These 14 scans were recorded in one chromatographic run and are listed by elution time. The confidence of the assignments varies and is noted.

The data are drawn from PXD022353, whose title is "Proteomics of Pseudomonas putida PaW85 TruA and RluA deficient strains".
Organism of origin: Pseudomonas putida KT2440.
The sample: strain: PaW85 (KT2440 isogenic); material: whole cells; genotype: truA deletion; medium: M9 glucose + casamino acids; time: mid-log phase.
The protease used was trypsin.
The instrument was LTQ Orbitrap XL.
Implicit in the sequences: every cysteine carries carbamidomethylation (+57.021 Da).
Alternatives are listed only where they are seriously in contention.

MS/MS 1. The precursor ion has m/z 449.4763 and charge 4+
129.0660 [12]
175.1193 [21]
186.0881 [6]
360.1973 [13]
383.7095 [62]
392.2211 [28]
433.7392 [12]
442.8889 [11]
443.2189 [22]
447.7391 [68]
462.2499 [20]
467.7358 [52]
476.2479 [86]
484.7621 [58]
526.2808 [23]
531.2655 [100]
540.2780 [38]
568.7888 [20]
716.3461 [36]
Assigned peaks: 129.07 internal GA; 175.12 y1; 186.09 internal GQ; 360.20 y3; 383.71 b8 2+; 447.74 b9 2+; 467.74 b10-NH3 2+; 476.25 b10 2+; 531.27 y5; 540.28 b11 2+; 568.79 b12 2+; 716.35 y7
Assignment: NRRPGGAGQGQGQGNGQR
How sure: 0.90
Chemical formula: C68H115N33O25
Calculated monoisotopic mass: 1793.8742 Da
Precursor error: +1.1 ppm

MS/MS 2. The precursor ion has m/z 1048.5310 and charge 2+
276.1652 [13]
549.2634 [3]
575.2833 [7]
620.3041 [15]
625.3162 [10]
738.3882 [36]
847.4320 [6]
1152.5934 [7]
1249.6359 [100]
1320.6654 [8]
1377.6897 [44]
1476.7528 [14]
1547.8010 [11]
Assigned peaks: 276.17 y2; 549.26 b5; 620.30 b6; 625.32 y11 2+; 738.39 y6; 847.43 b9; 1152.59 y10; 1249.64 y11; 1320.67 y12; 1377.69 y13; 1476.75 y14; 1547.80 y15
Assignment: VYSQAAVGAPPMSVPHLDTR
How sure: 0.90
Chemical formula: C92H146N26O28S
Calculated monoisotopic mass: 2095.0521 Da
Precursor error: -2.2 ppm

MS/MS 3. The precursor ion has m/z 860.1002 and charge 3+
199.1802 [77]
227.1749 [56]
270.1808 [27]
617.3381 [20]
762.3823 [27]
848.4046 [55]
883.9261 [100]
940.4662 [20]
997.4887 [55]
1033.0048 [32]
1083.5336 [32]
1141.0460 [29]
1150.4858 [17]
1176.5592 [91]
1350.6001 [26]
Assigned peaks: 199.18 a2; 227.17 b2; 762.38 y12 2+; 848.40 y14 2+; 883.93 y15 2+; 940.47 y16 2+; 997.49 y17 2+; 1033.00 y18 2+; 1083.53 y19 2+; 1141.05 y20 2+; 1176.56 y21 2+
Assignment: LLADTANLAGDQADELREQIHER
How sure: 0.90
Chemical formula: C107H176N34O40
Calculated monoisotopic mass: 2577.2783 Da
Precursor error: +0.2 ppm
Probable co-eluting peptide: VVAVTVCEEDPFPTR, charge 2, m/z 859.92; its peaks: 270.18 b3; 617.34 y5; 1150.49 y9; 1350.60 y11

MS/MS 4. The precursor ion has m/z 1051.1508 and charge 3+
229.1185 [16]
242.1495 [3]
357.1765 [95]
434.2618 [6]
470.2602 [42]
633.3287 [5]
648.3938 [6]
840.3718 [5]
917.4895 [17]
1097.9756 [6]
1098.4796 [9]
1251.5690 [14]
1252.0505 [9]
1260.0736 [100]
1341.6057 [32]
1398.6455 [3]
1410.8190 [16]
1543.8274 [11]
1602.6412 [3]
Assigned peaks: 229.12 b2; 242.15 internal LQ; 357.18 b3; 434.26 y4; 470.26 b4; 633.33 b5; 648.39 y6; 917.49 y9; 1097.98 y20 2+; 1098.48 y20 2+ isotope; 1251.57 y23-NH3 2+; 1260.07 y23 2+; 1341.61 y24 2+
Assignment: DLQIYPQVSCDGQNHFTCAPGDTITVSK
How sure: 0.90
Chemical formula: C134H207N37O47S2
Calculated monoisotopic mass: 3150.4386 Da
Precursor error: -2.6 ppm

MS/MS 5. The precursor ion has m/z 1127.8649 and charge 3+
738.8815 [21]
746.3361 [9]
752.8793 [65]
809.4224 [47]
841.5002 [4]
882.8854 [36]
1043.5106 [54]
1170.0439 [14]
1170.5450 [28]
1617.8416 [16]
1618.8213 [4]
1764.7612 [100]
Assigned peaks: 746.34 y7; 752.88 b14 2+; 809.42 b15 2+; 882.89 y17 2+; 1043.51 b9; 1170.04 y23 2+; 1170.55 y23 2+ isotope; 1617.84 b15; 1764.76 y17
Assignment: FRGEVEPIDPVAGHIPGAQCAAFTDNLGDDGR
How sure: 0.60

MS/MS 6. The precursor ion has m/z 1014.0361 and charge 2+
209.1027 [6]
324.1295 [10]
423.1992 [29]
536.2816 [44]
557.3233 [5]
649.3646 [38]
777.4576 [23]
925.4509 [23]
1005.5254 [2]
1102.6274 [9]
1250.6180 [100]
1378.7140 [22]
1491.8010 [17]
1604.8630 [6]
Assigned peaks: 209.10 b2; 324.13 b3; 423.20 b4; 536.28 b5; 649.36 b6; 777.46 b7; 925.45 y9; 1005.53 precursor-NH3 2+; 1102.63 b10; 1250.62 y12; 1378.71 y13; 1491.80 y14; 1604.86 y15
Assignment: HADVILKPLDGMGGTSIFR
How sure: 0.90
Chemical formula: C90H147N25O26S
Calculated monoisotopic mass: 2026.0670 Da
Precursor error: -4.6 ppm

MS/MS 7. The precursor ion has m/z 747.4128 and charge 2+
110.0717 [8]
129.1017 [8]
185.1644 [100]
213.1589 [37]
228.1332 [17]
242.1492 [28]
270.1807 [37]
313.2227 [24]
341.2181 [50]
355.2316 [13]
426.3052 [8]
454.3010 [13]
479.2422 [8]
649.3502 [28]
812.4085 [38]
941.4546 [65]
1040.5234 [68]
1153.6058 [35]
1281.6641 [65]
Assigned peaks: 129.10 y1-H2O; 185.16 a2; 213.16 b2; 228.13 internal VGA; 242.15 internal GAL; 270.18 b3; 313.22 a4; 341.22 b4; 426.31 a5; 454.30 b5; 479.24 y5; 649.35 y7; 812.41 y8; 941.45 y9; 1040.52 y10; 1153.61 y11; 1281.66 y13
Assignment: LVGALVEYGLSSASK
How sure: 0.99
Chemical formula: C67H112N16O22
Calculated monoisotopic mass: 1492.8137 Da
Precursor error: -1.8 ppm

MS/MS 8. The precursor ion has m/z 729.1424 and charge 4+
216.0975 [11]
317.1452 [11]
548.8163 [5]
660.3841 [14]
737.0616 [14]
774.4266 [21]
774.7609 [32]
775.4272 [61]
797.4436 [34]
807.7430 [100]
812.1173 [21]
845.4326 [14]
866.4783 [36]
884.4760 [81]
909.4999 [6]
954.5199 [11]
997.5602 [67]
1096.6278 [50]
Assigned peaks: 216.10 internal SQ; 317.15 b3; 548.82 y9 2+; 660.38 y5; 774.43 y21 3+; 774.76 y21 3+ isotope; 775.43 y14 2+; 797.44 y6; 812.12 y22 3+; 866.48 y23 3+; 884.48 y7; 954.52 y17 2+; 997.56 y8; 1096.63 y9
Assignment: TSQYLLATQKETPADAVVISHQLMLR
How sure: 0.90
Chemical formula: C128H213N35O40S
Calculated monoisotopic mass: 2912.5430 Da
Precursor error: -0.9 ppm

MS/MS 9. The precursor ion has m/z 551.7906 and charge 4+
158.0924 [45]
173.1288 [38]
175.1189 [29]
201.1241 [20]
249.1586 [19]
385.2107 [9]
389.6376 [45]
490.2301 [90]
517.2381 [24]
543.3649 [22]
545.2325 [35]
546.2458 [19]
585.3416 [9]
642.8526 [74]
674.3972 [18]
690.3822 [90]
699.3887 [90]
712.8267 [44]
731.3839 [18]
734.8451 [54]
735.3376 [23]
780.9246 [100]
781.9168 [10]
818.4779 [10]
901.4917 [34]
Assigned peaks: 385.21 b4; 545.23 b5; 585.34 y10 2+; 642.85 y11 2+; 690.38 y6; 699.39 y12 2+; 780.92 y13 2+; 818.48 y7
Assignment: LGVDCVYLDITHKPADFIK
How sure: 0.90
Chemical formula: C101H158N24O29S
Calculated monoisotopic mass: 2203.1347 Da
Precursor error: -0.6 ppm

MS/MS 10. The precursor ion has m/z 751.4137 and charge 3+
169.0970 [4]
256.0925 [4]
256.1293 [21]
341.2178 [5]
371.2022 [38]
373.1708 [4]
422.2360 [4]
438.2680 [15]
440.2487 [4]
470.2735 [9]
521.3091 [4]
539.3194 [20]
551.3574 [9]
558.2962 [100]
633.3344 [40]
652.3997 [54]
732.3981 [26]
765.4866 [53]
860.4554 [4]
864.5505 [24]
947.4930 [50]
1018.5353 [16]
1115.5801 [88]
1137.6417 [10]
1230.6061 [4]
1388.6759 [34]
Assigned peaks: 169.10 internal PA; 256.13 b3; 341.22 internal GLAV; 371.20 y3; 373.17 internal VGTD; 422.24 b5-H2O; 438.27 internal PGLAV; 440.25 b5; 470.27 y4; 521.31 b6-H2O; 539.32 b6; 551.36 internal PGLAVI; 558.30 y10 2+; 633.33 y5; 652.40 b7; 732.40 y6; 765.49 b8; 860.46 y7; 864.55 b9; 947.49 y8; 1018.54 y9; 1115.58 y10; 1137.64 b12; 1230.61 y11; 1388.68 y13
Assignment: TPGLAVILVGTDPASQVYVSHK
How sure: 0.99
Chemical formula: C102H166N26O31
Calculated monoisotopic mass: 2251.2212 Da
Precursor error: -0.9 ppm

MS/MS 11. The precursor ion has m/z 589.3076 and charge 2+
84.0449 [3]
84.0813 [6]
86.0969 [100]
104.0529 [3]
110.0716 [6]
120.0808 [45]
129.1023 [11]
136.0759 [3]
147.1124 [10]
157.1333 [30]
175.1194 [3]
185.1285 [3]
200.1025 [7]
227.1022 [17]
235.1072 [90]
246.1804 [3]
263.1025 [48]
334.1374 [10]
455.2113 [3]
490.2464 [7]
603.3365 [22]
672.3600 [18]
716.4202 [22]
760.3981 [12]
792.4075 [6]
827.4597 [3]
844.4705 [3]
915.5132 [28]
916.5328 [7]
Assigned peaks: 84.04 imm E-H2O; 84.08 imm K-NH3; 86.10 imm L/I; 120.08 imm F; 129.10 y1-H2O; 147.11 y1; 200.10 internal AQ; 235.11 a2; 246.18 y2; 263.10 b2; 334.14 b3; 490.25 y4; 603.34 y5; 716.42 y6; 827.46 y7-NH3; 844.47 y7; 915.51 y8
Assignment: DFAQILDEVK
How sure: 0.99
Chemical formula: C53H84N12O18
Calculated monoisotopic mass: 1176.6027 Da
Precursor error: -1.7 ppm

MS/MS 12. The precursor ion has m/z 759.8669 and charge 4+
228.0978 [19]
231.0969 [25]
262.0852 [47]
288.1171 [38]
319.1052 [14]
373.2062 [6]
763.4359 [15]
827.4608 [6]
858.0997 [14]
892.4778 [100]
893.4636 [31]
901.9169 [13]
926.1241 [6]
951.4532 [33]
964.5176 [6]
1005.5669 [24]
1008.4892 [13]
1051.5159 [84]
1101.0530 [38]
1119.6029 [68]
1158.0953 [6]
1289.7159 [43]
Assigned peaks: 262.09 b2; 319.11 b3; 827.46 y7; 901.92 y14 2+; 951.45 y15 2+; 964.52 y8; 1051.52 y17 2+; 1101.05 y18 2+
Assignment: TCGFGAELVSLVQEHCFHHLEAPIER
How sure: 0.90
Chemical formula: C133H202N38O40S2
Calculated monoisotopic mass: 3035.4382 Da
Precursor error: +0.1 ppm

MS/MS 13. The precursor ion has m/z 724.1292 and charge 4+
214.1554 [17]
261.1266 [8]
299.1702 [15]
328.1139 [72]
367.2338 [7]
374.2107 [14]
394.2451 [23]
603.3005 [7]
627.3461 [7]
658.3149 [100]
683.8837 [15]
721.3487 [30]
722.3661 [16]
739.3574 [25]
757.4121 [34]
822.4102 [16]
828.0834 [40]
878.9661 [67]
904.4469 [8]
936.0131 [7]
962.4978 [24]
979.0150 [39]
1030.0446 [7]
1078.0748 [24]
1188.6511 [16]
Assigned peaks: 214.16 a2; 299.17 b3; 328.11 internal PDD; 394.25 b4-H2O; 627.35 y11 2+; 683.88 y12 2+; 721.35 b7-H2O; 739.36 b7; 757.41 y13 2+; 828.08 y22 3+; 878.97 y15 2+; 979.02 y17 2+; 1078.07 y19 2+
Assignment: QLGLPDDPTSIDQFITSHSPLKNEIK
How sure: 0.90
Chemical formula: C128H205N33O43
Calculated monoisotopic mass: 2892.4869 Da
Precursor error: +0.3 ppm

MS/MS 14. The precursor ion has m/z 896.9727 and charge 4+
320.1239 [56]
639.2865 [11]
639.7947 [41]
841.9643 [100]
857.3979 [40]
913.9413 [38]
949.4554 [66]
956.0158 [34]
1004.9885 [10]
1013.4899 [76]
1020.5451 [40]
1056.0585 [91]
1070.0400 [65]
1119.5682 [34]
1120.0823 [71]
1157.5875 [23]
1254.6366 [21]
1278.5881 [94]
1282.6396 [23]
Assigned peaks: 857.40 y16 2+; 913.94 y17 2+; 949.46 y18 2+; 1004.99 y19-NH3 2+; 1013.49 y19 2+; 1070.04 y20 2+; 1119.57 y21 2+; 1282.64 y25 2+
Assignment: VIKPGPVQMAGPTAVLQALSMSGGLDKFADESEIK
How sure: 0.60